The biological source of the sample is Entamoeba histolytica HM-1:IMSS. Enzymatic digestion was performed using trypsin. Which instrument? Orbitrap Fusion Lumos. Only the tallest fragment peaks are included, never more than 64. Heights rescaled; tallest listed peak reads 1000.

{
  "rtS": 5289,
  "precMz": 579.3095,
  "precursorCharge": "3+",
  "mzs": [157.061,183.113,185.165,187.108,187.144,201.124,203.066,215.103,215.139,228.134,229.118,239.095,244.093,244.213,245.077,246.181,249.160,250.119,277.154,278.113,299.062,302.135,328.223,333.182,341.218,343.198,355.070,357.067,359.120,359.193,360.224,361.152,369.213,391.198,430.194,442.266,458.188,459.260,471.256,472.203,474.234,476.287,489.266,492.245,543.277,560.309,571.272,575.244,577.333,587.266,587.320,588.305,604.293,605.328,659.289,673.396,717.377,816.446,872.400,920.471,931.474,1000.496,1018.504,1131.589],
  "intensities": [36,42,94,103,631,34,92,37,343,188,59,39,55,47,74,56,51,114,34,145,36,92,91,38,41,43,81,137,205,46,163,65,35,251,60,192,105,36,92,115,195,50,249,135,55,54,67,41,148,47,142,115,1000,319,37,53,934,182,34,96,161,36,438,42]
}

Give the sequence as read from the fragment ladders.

The precursor has m/z 579.3095 and charge 3+, which gives a neutral mass of 1734.907 Da.

With water plus a proton (19.018) as the starting point, the y ladder from the C-terminus reads:
y2 246.181: +227.163 = a gap that could be K + V
y3 360.224: +114.043 = N
y4 489.266: +129.042 = E
y5 604.293: +115.027 = D
y6 717.377: +113.084 = L/I
y7 816.446: +99.069 = V
y8 931.474: +115.028 = D
y9 1018.504: +87.030 = S
y10 1131.589: +113.085 = L/I
How far from the last y ion to MH+? 604.32 = a gap, not read here

The b-ion series, read from the N-terminus, with a start of 1.007 (one proton):
b2 215.139: +214.132 = a gap that could be L/I + T
b3 328.223: +113.084 = L/I
b4 442.266: +114.043 = N
b5 605.328: +163.062 = Y
b? 920.471: +315.143 = a gap, not read here

These singly charged ions give only part of the sequence: (214.132 Da)LNYLSDVLDEN(227.163 Da). L is written for L/I.

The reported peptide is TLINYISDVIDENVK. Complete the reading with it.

TL weighs 214.132, for the gap of 214.132.
VK weighs 227.163, for the gap of 227.163.
The peptide's calculated mass is 1734.904 Da.

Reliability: almost certain
Matched peaks: [(183.113, "internal IS-18"), (187.108, "internal DV-28"), (187.144, "a2"), (201.124, "internal IS"), (203.066, "internal SD"), (215.103, "internal DV"), (215.139, "b2"), (228.134, "internal IN"), (229.118, "internal ID"), (244.093, "internal EN"), (245.077, "internal DE"), (246.181, "y2"), (249.160, "internal YI-28"), (250.119, "internal NY-28"), (277.154, "internal YI"), (278.113, "internal NY"), (302.135, "internal SDV"), (328.223, "b3"), (341.218, "internal LIN"), (343.198, "y3-17"), (359.120, "internal DEN"), (359.193, "y6^2+"), (360.224, "y3"), (391.198, "internal INY"), (442.266, "b4"), (458.188, "internal DENV"), (471.256, "y4-18"), (472.203, "internal IDEN"), (489.266, "y4"), (577.333, "a5"), (587.266, "y5-17"), (587.320, "b5-18"), (588.305, "b5-17"), (604.293, "y5"), (605.328, "b5"), (717.377, "y6"), (816.446, "y7"), (920.471, "b8"), (931.474, "y8"), (1000.496, "y9-18"), (1018.504, "y9"), (1131.589, "y10")]